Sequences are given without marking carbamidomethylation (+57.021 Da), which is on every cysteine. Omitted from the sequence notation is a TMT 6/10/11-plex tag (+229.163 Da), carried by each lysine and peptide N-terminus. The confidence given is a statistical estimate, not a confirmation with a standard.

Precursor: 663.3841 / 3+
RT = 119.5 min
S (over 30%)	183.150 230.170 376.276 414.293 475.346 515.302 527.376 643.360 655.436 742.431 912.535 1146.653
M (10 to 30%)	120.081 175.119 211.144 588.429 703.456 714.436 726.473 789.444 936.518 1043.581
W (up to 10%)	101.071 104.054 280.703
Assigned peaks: 376.276 = y1+, 475.346 = y2+, 588.429 = y3+, 703.456 = y4+, 414.293 = b2+, 527.376 = b3+, 655.436 = b4+, 726.473 = b5+, 912.535 = b7+, 1043.581 = b8+, 101.071 = imm Q, 104.054 = imm M, 230.170 = intact tag
Hits:
- IAIQAEGMIEDLVK (99%)
Calculated monoisotopic mass: 1987.1429 Da
Precursor error: -6.3 ppm
Matched intensity: 49%
Protein: Outer dynein arm-docking complex subunit 2 isoform X1 (odad2, A0AC58GXU6)
Position in protein: 670-683
Organism: Danio rerio
Measured neutral mass: 1987.130 Da
Further peaks fit a co-eluting peptide: GIDQVVPLFVTTALER (3+), giving 175.119 = y1+, 515.302 = b3+, 643.360 = b4+, 742.431 = b5+, 789.444 = y7+, 936.518 = y8+, 1146.653 = y10+

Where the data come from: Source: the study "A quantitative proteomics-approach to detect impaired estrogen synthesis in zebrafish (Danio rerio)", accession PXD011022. Sample origin: Danio rerio. Sample conditions: material: testis; time: 21 days exposure. Protein digestion was performed with trypsin. MS instrument: Q Exactive.